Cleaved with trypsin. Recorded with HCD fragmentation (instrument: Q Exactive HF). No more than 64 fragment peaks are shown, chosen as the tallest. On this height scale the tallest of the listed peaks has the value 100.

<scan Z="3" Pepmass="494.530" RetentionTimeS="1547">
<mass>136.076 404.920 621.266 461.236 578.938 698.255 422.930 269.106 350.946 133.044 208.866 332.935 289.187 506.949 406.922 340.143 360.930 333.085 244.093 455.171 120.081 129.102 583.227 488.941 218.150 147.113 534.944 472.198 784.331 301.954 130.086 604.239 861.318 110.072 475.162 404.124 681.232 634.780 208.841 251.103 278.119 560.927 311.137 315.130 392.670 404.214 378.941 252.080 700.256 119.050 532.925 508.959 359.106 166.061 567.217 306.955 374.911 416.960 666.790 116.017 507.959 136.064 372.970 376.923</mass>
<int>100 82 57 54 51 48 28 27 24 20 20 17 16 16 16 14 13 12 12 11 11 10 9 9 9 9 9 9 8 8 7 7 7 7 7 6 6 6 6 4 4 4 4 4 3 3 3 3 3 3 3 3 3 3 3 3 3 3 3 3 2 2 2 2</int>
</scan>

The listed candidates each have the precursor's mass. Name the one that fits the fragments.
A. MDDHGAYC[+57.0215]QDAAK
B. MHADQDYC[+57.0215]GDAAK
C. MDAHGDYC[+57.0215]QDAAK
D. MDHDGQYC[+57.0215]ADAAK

MHADQDYC[+57.0215]GDAAK, option B. b and y ions with a match: 4 for A, 15 for B, 5 for C and 4 for D.

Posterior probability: 99%
Labelled peaks: 136.076 immonium Y, 621.266 y6, 461.236 y5, 698.255 b6, 269.106 b2, 133.044 immonium C(cam), 289.187 y3, 340.143 b3, 333.085 int(C[+57.0215]GD), 244.093 int(DQ), 455.171 b4, 129.102 y1-H2O, 583.227 b5, 218.150 y2, 147.113 y1, 784.331 y7, 130.086 y1-NH3, 604.239 y6-NH3, 861.318 b7, 110.072 immonium H, 404.124 int(C[+57.0215]GDA), 681.232 b6-NH3, 311.137 y6²⁺, 315.130 int(ADQ), 392.670 y7²⁺, 404.214 y4